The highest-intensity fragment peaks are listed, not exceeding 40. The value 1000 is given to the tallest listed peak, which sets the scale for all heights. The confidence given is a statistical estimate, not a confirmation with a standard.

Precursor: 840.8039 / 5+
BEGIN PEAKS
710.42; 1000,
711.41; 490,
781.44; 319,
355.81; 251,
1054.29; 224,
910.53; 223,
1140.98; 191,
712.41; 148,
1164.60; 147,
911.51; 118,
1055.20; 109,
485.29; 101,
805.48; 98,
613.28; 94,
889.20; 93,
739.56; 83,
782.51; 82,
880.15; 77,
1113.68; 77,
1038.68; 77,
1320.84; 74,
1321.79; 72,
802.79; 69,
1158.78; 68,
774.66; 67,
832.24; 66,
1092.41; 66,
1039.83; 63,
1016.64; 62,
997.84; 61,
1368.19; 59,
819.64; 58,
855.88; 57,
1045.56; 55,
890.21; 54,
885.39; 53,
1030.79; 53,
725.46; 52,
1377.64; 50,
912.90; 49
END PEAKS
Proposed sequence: N(+0.98)PFNKPNIETGENHN(+0.98)GQSISNENDVKPISIEAPQFYR
How sure: unlikely
Competing matches: NPFN(+0.98)KPNIETGENHN(+0.98)GQSISNENDVKPISIEAPQFYR, unlikely; NPFNKPN(+0.98)IETGENHN(+0.98)GQSISNENDVKPISIEAPQFYR, unlikely
Labelled peaks (best match): y_3 at 485.29, y_4 at 613.28, y_5 at 710.42, y_5 2+ at 355.81, y_6 at 781.44, y_7 at 910.53, y_11 at 1320.84, y_13 2+ at 774.66, y_14 2+ at 832.24, y_15 2+ at 889.20, y_18 2+ at 1054.29, b_31 3+ at 1140.98, b_32 3+ at 1164.60, y_5 iso1 at 711.41, y_6 iso1 at 782.51, y_7 iso1 at 911.51, y_11 iso1 at 1321.79

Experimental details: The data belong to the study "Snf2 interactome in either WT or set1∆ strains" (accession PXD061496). In terms of species, the sample is from Saccharomyces cerevisiae. Experimental condition: material: Snf2-GFP affinity purification; extract: GFP nanobody pull-down, in-gel trypsin digest. Proteins were cut into peptides with trypsin. MS used: Orbitrap Fusion. Fragment masses are of low resolution, good to about 0.5 m/z.